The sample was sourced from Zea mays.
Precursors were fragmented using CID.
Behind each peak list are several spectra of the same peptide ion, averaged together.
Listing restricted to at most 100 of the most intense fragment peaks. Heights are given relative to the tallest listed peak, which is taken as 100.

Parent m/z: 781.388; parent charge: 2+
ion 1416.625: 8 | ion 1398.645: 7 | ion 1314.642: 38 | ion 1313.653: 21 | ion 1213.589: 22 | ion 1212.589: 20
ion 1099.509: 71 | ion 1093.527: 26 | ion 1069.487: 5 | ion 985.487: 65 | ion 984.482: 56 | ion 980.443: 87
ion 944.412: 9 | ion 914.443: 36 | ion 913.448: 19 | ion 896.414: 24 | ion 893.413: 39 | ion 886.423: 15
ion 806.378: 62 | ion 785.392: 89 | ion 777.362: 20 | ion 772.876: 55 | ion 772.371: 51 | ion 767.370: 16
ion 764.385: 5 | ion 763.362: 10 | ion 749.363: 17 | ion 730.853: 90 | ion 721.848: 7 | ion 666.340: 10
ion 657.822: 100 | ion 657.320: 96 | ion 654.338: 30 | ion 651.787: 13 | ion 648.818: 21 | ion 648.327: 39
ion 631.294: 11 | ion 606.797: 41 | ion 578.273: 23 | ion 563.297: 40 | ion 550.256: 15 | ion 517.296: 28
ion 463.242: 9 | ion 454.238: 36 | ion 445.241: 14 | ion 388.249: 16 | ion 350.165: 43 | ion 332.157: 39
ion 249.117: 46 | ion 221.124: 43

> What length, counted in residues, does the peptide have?
13 residues in total.

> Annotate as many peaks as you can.
- 221.124: a2
- 249.117: b2
- 332.157: b3-18
- 350.165: b3
- 388.249: y3
- 445.241: b4-18
- 463.242: b4
- 517.296: y4
- 550.256: y9^2
- 578.273: b5
- 606.797: y10^2
- 631.294: b6-18
- 648.327: y5
- 648.818: y11-17^2
- 651.787: b11^2
- 657.320: y11^2
- 657.822: y11^2 13C
- 721.848: y12-18^2
- 730.853: y12^2
- 749.363: a7
- 767.370: y6-18
- 772.371: prec-18^2
- 772.876: prec-17^2
- 777.362: b7
- 785.392: y6
- 886.423: a8
- 896.414: b8-18
- 913.448: y7
- 914.443: b8
- 984.482: y8
- 985.487: y8 13C
- 1099.509: y9
- 1212.589: y10
- 1213.589: y10 13C
- 1313.653: y11
- 1398.645: b12-17

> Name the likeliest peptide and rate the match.
1. TFTLDAQHMEQLK | very strong

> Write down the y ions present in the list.
y3, y4, y5, y6, y7, y8, y9, y10, y11 and y12.

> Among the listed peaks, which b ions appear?
b2, b3, b4, b5, b7, b8 and b11.

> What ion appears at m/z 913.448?
Ion: y7. m/z: 913.448. Corresponds to the last 7 residues (QHMEQLK), charge 1+.